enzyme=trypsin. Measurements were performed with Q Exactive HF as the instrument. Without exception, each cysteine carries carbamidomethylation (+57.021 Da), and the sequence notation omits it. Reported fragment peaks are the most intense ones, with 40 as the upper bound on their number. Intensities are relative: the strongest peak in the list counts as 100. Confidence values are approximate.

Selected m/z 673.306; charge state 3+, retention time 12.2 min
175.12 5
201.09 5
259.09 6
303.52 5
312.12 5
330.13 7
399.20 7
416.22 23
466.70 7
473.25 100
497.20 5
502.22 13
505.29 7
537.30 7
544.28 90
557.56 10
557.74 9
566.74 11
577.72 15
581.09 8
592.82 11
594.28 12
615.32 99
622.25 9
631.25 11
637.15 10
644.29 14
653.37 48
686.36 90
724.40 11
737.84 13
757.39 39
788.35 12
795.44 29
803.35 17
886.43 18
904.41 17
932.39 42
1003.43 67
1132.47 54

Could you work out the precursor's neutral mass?
It comes to 2016.896 Da, via (m/z − 1.00728) × 3.

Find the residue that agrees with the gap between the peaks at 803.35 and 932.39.
For a gap of 129.04, the match is glutamate (E), with residue mass 129.04.

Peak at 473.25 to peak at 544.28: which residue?
Between the peaks lies a gap of 71.03, matching alanine (A), for which the residue mass is 71.04.

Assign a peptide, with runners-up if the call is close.
1. GSSQKGEEEAEEAAAAGPSGR | very high

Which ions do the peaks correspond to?
y1 175.12, y4 416.22, y5 473.25, y6 544.28, y7 615.32, y8 686.36, y9 757.39, y10 886.43, b8 803.35, b9 932.39, b9(2+) 466.70, b10 1003.43, b10(2+) 502.22, b11 1132.47, b11(2+) 566.74, b12(2+) 631.25, y4-NH3 399.20, b11-H2O(2+) 557.74, b12-H2O(2+) 622.25, a9 904.41, int(EA) 201.09, int(EE) 259.09, int(EEA-H2O) 312.12, int(EEA) 330.13